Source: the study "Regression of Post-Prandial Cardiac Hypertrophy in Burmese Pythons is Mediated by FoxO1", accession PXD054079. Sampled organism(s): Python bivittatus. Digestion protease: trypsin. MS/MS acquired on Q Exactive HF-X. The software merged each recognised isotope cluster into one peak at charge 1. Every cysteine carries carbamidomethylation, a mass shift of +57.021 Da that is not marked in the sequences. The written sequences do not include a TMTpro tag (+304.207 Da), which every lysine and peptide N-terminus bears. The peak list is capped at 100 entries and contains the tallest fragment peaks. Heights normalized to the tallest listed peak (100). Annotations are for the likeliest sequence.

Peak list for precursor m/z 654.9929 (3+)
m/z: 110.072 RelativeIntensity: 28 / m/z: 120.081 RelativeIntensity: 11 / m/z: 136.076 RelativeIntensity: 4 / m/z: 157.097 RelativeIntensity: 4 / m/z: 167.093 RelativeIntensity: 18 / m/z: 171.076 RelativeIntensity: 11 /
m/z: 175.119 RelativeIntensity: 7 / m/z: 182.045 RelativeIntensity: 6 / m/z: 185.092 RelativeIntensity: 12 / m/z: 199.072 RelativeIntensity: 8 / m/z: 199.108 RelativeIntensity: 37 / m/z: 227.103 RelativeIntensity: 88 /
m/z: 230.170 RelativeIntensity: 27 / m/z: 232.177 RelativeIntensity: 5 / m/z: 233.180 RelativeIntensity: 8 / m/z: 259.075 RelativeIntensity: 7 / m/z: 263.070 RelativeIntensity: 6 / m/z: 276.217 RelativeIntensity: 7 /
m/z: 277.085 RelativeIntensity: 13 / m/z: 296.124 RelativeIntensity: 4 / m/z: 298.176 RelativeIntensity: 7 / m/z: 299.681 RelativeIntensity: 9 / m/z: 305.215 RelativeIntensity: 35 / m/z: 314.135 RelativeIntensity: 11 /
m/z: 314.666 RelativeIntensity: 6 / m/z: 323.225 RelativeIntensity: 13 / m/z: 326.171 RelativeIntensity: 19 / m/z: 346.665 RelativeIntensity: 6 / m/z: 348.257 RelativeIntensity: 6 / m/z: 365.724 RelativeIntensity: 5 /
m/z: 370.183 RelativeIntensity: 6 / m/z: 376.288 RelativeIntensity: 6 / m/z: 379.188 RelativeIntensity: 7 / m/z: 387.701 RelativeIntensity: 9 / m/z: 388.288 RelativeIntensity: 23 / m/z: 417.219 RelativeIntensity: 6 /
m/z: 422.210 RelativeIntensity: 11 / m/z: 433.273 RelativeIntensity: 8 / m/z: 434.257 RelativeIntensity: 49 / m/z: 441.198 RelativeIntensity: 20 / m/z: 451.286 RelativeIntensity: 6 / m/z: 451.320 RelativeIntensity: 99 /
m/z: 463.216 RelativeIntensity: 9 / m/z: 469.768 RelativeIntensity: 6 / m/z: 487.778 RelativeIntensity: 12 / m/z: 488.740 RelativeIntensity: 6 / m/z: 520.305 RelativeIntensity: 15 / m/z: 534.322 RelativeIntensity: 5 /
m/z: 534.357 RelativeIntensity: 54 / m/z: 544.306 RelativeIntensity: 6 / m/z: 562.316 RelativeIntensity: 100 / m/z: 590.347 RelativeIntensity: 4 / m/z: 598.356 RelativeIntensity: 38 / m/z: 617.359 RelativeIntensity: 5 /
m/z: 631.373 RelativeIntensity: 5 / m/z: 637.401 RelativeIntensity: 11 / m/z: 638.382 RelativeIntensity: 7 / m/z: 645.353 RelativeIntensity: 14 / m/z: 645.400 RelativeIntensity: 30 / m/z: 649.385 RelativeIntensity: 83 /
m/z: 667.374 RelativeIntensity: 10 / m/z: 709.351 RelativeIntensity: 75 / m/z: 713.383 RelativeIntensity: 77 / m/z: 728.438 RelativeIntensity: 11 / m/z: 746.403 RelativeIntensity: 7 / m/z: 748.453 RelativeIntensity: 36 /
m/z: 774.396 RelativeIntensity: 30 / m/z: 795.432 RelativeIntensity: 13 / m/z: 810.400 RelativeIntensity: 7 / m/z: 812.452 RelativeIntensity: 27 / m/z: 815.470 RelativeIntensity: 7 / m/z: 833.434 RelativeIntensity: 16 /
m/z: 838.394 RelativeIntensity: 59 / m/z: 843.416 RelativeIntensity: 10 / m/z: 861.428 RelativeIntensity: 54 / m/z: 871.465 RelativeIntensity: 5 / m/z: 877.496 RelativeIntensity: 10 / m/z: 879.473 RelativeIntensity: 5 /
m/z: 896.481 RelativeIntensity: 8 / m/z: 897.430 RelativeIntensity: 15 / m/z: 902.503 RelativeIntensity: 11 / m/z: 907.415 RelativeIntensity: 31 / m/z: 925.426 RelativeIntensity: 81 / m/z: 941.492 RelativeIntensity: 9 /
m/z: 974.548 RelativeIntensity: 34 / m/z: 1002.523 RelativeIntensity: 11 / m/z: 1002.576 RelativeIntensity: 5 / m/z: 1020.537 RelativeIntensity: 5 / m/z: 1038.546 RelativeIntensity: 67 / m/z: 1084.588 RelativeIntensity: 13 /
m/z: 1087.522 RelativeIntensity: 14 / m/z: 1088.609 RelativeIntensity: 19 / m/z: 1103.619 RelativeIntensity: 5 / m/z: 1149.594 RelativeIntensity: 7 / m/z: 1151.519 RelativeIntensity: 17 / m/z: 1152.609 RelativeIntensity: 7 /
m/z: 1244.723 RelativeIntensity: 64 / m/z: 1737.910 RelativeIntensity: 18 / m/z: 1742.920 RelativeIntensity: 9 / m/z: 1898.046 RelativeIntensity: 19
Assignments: 451.320 (y1 +K), 598.356 (y2 +M(+15.99)), 299.681 (y2++), 713.383 (y3 +D), 812.452 (y4 +V), 941.492 (y5 +E), 1038.546 (y6 +P), 434.257 (b1 +E), 562.316 (b2 +Q), 709.351 (b3 +M(+15.99)), 838.394 (b4 +E), 925.426 (b5 +S), 1151.519 (b7 +PE), 534.357 (y2-CH4SO), 649.385 (y3-CH4SO), 748.453 (y4-CH4SO), 795.432 (y4-NH3), 877.496 (y5-CH4SO), 974.548 (y6-CH4SO), 1020.537 (y6-H2O), 544.306 (b2-H2O), 645.353 (b3-CH4SO), 774.396 (b4-CH4SO), 861.428 (b5-CH4SO), 907.415 (b5-H2O), 1087.522 (b7-CH4SO), 534.322 (a2), 810.400 (a4), 897.430 (a5), 296.124 (internal ESP-H2O), 314.135 (internal ESP), 326.171 (internal PEV), 441.198 (internal PEVD), 305.215 (intact tag)
Leading candidate: EQM(+15.99)ESPEVDM(+15.99)K
Match confidence: 99%
Runners-up: -
Modifications: oxidation on M3 and oxidation on M10 | Chemical formula: C69[13C]14H137N15[15N]4O30S2 | Calculated mass: 1961.9571 Da | Mass error: -0.1 ppm | Neutral mass: 1961.957 Da | Order not fixed by the main ion series: none